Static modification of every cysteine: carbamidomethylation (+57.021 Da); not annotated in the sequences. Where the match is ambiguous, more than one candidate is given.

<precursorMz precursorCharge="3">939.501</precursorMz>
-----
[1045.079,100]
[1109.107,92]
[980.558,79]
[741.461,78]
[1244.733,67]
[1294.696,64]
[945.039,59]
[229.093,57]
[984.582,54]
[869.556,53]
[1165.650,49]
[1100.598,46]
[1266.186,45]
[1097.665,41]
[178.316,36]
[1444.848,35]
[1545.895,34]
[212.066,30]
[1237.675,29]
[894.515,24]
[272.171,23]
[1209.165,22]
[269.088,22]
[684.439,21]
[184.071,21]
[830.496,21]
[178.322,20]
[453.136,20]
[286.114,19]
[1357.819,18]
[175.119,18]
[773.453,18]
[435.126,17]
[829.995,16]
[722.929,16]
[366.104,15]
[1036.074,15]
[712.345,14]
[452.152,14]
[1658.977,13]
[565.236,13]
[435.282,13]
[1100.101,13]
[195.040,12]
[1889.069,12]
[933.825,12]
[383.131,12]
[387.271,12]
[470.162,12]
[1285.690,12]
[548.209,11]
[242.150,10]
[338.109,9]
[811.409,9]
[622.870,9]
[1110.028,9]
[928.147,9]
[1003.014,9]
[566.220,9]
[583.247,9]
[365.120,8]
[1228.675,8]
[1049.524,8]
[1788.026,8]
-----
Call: NNGGGSLQEATELTSLFIDKGPTVLVR (prob. 99%)
PTMs: none
Chemical formula: C122H202N34O42
Matched intensity: 83%
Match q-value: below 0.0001
Fragment annotation:
- y1, 175.12
- y3, 387.27
- y6, 684.44
- y7, 741.46
- y8, 869.56
- y8^2, 435.28
- y9, 984.58
- y10, 1097.67
- y11, 1244.73
- y11^2, 622.87
- y12, 1357.82
- y13, 1444.85
- y13^2, 722.93
- y14, 1545.90
- y14^2, 773.45
- y15, 1658.98
- y15^2, 830.00
- y16, 1788.03
- y16^2, 894.52
- y17, 1889.07
- y17^2, 945.04
- y18^2, 980.56
- y19^2, 1045.08
- y20^2, 1109.11
- y21^2, 1165.65
- y22^2, 1209.17
- y23^2, 1237.68
- y24^2, 1266.19
- y25^2, 1294.70
- b2, 229.09
- b3, 286.11
- y19-18^2, 1036.07
- y20-18^2, 1100.10
- y20-17^2, 1100.60
- y23-18^2, 1228.68
- y25-18^2, 1285.69
- b2-17, 212.07
- b3-17, 269.09
- b5-17, 383.13
- b6-17, 470.16
- b7-17, 583.25
- prec-17^3, 933.83
- LQ internal, 242.15
- y15^2 M+1, 830.50

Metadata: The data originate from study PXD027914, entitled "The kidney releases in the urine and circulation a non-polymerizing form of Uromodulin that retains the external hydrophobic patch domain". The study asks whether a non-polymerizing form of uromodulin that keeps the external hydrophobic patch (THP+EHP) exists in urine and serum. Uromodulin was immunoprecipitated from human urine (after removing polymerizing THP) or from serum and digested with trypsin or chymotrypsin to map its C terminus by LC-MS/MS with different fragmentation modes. Sample details: organism: Homo sapiens; method: Orbitrap Fusion Lumos, trypsin digest, EThcD. The peptides come from proteins digested with trypsin. Fragmentation was done with HCD.